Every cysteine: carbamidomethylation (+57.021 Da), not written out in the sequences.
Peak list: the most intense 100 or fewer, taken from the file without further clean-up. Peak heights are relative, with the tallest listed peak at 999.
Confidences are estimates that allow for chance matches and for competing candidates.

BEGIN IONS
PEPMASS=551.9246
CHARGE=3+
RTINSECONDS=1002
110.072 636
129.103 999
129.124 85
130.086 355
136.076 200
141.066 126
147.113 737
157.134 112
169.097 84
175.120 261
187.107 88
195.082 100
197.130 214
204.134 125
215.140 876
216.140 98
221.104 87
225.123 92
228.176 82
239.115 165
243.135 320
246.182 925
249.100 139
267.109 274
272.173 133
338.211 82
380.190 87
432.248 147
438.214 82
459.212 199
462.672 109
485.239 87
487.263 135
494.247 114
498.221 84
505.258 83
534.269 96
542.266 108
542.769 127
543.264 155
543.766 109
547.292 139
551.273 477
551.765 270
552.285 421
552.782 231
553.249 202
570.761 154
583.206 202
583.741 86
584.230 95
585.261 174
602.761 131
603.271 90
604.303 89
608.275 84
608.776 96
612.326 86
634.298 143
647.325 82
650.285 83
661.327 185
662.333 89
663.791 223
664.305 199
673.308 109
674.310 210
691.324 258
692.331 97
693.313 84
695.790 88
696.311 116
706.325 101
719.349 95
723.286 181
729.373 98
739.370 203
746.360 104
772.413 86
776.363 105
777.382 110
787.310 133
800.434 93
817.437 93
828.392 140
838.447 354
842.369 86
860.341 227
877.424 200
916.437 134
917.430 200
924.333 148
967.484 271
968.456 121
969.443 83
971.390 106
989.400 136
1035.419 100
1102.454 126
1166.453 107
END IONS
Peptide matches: {"ELIEHGM[Oxidation]HGSDADVK": 0.99}
Elemental formula: C68H108N20O26S | Calculated monoisotopic mass: 1652.7464 Da | Precursor error: +3.3 ppm | Share of listed intensity explained: 39% | Cleavages seen: 8 of 14 | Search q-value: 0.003 | Neutral mass: 1652.752 Da
Ions assigned: imm H (110.072), y1-H2O (129.103), y1-NH3 (130.086), y1 (147.113), a2 (215.140), b2-H2O (225.123), b2 (243.135), y2 (246.182), b3-H2O (338.211), y4 (432.248), y11++ (585.261), b11-H2O++ (602.761), b5-H2O (604.303), y6 (634.298), b6-H2O (661.327), b6-H2O isotope (662.333), y7-H2O (673.308), y7-NH3 (674.310), y7 (691.324), y7 isotope (692.331), b13-H2O++ (695.790), y13++ (706.325), y8 (828.392)

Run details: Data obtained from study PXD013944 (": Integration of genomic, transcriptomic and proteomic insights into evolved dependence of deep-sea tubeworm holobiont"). Metaproteomic profiling of the symbiont-bearing trophosome of a methane-seep tubeworm, integrated with symbiont genome and holobiont transcriptome data, to study host-symbiont interdependence. Trophosome tissue from three individuals served as replicates; there are no experimental treatment groups. Sample conditions: organism: Paraescarpia echinospica with endosymbiont; material: trophosome; setting: deep-sea cold seep. Protein cleavage by trypsin. The instrument in this experiment was LTQ Orbitrap.